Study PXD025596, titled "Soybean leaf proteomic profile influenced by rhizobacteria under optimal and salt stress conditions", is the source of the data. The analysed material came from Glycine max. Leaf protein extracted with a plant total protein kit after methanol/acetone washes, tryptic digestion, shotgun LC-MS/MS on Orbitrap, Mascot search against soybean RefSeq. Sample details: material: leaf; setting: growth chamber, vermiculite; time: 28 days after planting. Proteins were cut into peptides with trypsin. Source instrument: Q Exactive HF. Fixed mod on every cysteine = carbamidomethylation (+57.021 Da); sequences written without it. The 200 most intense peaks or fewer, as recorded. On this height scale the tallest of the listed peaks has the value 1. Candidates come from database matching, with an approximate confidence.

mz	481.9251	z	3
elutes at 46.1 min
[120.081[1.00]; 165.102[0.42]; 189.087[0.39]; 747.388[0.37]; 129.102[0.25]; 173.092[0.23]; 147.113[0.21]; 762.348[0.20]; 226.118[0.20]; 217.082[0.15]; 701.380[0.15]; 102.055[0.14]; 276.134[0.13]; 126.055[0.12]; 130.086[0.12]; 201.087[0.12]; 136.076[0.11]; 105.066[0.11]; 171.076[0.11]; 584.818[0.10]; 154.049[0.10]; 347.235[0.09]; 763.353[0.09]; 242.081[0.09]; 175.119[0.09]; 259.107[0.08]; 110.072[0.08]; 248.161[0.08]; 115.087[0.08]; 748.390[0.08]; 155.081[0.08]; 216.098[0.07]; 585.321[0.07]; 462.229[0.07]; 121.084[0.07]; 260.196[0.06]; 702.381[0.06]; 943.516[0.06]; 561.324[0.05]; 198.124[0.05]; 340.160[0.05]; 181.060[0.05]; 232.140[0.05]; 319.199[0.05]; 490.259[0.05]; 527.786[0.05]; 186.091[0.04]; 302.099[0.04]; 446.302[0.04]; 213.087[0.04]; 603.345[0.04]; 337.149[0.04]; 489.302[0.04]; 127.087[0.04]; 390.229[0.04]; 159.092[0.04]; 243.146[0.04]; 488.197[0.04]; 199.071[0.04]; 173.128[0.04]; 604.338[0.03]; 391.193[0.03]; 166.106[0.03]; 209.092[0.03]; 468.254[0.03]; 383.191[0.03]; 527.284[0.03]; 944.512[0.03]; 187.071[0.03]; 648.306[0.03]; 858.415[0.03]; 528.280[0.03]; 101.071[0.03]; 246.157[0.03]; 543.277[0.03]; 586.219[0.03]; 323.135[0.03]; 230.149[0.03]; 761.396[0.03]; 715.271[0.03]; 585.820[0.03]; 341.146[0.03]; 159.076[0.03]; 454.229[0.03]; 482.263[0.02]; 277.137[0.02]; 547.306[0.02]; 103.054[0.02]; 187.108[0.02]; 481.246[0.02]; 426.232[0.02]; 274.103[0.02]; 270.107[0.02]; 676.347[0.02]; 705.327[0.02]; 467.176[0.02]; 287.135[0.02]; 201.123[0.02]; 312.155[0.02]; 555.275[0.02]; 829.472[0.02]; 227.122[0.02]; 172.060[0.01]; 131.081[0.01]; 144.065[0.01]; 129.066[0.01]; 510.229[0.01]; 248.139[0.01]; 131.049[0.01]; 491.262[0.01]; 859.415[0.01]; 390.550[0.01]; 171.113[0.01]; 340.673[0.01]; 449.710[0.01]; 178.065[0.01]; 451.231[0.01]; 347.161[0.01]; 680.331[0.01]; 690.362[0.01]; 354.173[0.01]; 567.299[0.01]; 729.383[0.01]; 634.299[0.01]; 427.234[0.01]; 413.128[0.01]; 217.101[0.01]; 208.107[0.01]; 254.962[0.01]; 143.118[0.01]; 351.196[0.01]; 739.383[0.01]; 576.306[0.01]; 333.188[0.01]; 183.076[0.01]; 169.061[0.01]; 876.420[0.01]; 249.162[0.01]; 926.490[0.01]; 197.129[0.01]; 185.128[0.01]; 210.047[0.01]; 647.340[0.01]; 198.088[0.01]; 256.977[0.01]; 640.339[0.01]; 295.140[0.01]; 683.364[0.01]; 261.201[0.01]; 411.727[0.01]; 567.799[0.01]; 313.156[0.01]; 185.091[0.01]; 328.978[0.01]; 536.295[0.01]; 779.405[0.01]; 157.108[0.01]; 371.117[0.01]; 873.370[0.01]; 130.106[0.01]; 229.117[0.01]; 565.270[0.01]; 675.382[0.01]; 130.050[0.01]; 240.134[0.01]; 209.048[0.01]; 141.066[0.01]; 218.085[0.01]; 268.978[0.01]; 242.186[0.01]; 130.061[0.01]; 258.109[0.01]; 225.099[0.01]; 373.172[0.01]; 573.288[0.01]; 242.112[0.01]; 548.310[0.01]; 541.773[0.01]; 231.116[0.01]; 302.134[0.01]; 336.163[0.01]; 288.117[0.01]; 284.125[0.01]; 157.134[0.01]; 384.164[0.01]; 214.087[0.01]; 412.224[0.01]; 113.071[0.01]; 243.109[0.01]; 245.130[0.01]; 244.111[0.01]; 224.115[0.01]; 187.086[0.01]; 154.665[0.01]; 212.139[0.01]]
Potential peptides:
- FQPQNKPDVAATK (99%)
Modified residues: none; Molecular formula: C64H102N18O20; Error: +1.2 ppm; Share of listed intensity explained: 34%; Bonds covered: 11 of 12; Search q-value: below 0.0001; Neutral mass: 1442.753 Da; Order not fixed by the main ion series: F1-Q2
Marked peaks: 120.081 [immonium F]; 129.102 [y1-H2O+]; 147.113 [y1+]; 701.380 [y7+]; 276.134 [b2+]; 130.086 [y1-NH3+]; 584.818 [y11++]; 259.107 [b2-NH3+]; 248.161 [y2+]; 585.321 [y11++ iso1]; 121.084 [immonium F iso1]; 702.381 [y7+ iso1]; 943.516 [y9+]; 340.160 [internal PQN]; 319.199 [y3+]; 527.786 [y10-NH3++]; 489.302 [y5+]; 390.229 [y4+]; 604.338 [y6+]; 468.254 [internal PQNK]; 383.191 [internal PDVA]; 527.284 [y10-H2O++]; 944.512 [y9+ iso1]; 101.071 [immonium Q]; 230.149 [y2-H2O+]; 585.820 [y11++ iso2]; 454.229 [internal PDVAA]; 277.137 [b2+ iso1]; 187.108 [y4-NH3++]; 312.155 [internal PDV]; 555.275 [internal PDVAAT]; 829.472 [y8+]; 248.139 [a2+]; 680.331 [internal PQNKPD]; 351.196 [y7++]; 576.306 [y11-NH3++]; 249.162 [y2+ iso1]; 926.490 [y9-NH3+]; 640.339 [y12-NH3++]; 683.364 [y7-H2O+]; 313.156 [internal PDV iso1]; 536.295 [y10++]
Probable second peptide in the scan: SEGEDVSLK (2+, m/z 482.23): 217.082 [b2+]; 260.196 [y2+]; 274.103 [b3+]; 561.324 [y5+]; 690.362 [y6+]; 747.388 [y7+]